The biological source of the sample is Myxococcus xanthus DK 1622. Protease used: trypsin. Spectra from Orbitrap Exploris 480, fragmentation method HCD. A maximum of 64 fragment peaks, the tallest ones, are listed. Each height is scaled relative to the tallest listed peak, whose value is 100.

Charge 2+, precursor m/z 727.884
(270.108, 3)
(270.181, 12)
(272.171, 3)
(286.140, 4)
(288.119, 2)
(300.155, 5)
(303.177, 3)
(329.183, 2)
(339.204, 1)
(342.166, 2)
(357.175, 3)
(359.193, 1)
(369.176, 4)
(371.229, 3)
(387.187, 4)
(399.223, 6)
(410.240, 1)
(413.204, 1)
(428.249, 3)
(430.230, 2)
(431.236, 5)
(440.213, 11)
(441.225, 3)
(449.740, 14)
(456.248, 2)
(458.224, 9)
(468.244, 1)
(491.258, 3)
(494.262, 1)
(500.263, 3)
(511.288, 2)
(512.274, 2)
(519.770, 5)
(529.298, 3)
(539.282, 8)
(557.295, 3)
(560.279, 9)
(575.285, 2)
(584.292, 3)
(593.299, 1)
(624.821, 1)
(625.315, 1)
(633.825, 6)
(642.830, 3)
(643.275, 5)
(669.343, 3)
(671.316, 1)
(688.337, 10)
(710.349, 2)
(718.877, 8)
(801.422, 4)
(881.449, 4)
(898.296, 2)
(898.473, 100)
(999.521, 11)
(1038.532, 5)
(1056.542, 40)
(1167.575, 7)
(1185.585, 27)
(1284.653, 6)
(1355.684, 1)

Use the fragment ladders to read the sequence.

The neutral mass is 1453.753 Da for the 2+ precursor at m/z 727.884.

y fragments, read from the C-terminus, starting with one water and one proton (19.018):
y2 303.177: +284.159 = a gap that fits Q + R (order open)
y3 431.236: +128.059 = Q
y4 560.279: +129.043 = E
y5 688.337: +128.058 = Q
y6 801.422: +113.085 = L/I
y7 898.473: +97.051 = P
y8 999.521: +101.048 = T
y9 1056.542: +57.021 = G
y10 1185.585: +129.043 = E
y11 1284.653: +99.068 = V
y12 1355.684: +71.031 = A
Between the last y ion and the whole peptide (MH+): 99.08 = V

b series, read from the N-terminus, beginning at a proton (1.007):
b 270.181: +269.174 = a gap that fits L/I + R (order open)
b 399.223: +129.042 = E
b 456.248: +57.025 = G
b 557.295: +101.047 = T

Reading, N- to C-terminus: VAVEGTPLQEQ[284.159] (unresolved stretches are given as masses). Each L may be isoleucine.

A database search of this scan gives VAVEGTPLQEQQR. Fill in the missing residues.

QR accounts for the 284.159 gap (calc. 284.160).
Whole peptide: calculated 1453.753 Da, measured 1453.753.

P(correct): 0.99
Annotation:
303.177 y(2) +QR
431.236 y(3) +Q
560.279 y(4) +E
688.337 y(5) +Q
801.422 y(6) +L
898.473 y(7) +P
449.740 y(7)++
999.521 y(8) +T
500.263 y(8)++
1056.542 y(9) +G
1185.585 y(10) +E
593.299 y(10)++
1284.653 y(11) +V
642.830 y(11)++
1355.684 y(12) +A
270.181 b(3) +VAV
399.223 b(4) +E
456.248 b(5) +G
557.295 b(6) +T
671.316 y(5)-NH3
881.449 y(7)-NH3
441.225 y(7)-NH3++
491.258 y(8)-H2O++
1038.532 y(9)-H2O
519.770 y(9)-H2O++
1167.575 y(10)-H2O
584.292 y(10)-H2O++
633.825 y(11)-H2O++
669.343 y(12)-H2O++
539.282 b(6)-H2O
371.229 a(4)
428.249 a(5)
529.298 a(6)
718.877 prec-H2O++
270.108 int(EGT-H2O)
286.140 int(VEG)
288.119 int(EGT)
300.155 int(AVE)
339.204 int(PLQ)
357.175 int(AVEG)
387.187 int(VEGT)
468.244 int(PLQE)